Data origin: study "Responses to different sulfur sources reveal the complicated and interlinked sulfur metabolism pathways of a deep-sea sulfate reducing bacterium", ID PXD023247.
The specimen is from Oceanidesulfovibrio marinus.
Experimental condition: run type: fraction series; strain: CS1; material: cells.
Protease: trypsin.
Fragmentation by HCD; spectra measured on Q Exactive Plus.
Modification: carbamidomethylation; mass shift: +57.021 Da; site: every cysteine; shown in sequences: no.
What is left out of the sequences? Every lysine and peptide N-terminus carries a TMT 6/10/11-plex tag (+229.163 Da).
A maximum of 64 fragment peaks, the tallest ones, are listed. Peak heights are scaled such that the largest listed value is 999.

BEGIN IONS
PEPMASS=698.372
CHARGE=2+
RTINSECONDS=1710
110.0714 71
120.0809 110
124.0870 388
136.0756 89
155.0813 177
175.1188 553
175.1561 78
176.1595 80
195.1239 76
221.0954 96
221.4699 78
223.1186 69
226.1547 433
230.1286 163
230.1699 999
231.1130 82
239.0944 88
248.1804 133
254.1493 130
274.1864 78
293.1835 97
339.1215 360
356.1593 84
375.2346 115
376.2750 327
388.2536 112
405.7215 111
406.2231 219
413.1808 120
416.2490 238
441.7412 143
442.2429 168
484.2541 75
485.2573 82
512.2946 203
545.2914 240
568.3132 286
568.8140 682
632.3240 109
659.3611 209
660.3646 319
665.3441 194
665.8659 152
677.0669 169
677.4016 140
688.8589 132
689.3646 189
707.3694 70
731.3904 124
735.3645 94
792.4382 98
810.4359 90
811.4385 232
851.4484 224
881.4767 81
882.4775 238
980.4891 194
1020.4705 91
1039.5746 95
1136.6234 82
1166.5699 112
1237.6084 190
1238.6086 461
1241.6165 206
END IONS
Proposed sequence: WESVCEK
Confidence: very likely
Next best: -
Modifications: only the fixed ones
Chemical formula: C56[13C]8H100N12[15N]2O18S
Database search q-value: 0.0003
Protein: sulfate adenylyltransferase (sat, A0A6P1ZKR7)
Position in protein: 66-72
Taxon: Oceanidesulfovibrio marinus
Precursor neutral mass: 1394.729 Da
Residues the ladder does not order: C5-E6
Annotation: 230.1699 is whole tag; 376.2750 is y1; 388.2536 is a1; 416.2490 is b1; 545.2914 is b2; 632.3240 is b3; 665.3441 is y3; 689.3646 is p-H2O++; 731.3904 is b4; 851.4484 is y5; 980.4891 is y6; 1020.4705 is b6